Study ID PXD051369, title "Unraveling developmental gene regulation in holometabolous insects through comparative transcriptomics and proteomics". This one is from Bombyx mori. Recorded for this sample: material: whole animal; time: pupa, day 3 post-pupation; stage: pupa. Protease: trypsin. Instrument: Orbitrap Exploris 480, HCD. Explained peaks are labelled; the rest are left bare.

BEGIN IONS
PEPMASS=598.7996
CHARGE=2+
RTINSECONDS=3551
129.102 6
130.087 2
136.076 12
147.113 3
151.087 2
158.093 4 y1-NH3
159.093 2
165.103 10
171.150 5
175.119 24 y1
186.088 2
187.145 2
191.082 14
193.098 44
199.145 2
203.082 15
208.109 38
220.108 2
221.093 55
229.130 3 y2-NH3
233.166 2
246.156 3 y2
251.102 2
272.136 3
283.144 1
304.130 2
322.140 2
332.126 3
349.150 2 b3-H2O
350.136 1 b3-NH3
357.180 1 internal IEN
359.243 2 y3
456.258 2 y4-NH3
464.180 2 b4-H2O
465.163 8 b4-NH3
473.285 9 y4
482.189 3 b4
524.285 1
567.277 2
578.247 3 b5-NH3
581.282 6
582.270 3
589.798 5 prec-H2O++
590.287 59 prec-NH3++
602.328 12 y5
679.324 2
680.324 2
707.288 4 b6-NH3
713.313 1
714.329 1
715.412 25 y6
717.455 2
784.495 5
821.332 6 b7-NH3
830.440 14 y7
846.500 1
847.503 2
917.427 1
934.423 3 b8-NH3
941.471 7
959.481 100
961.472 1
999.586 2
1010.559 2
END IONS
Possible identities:
1) KSEDIENLAR with a sodium ion in place of a proton (+21.982 Da); the site is not settled (prob. 90%)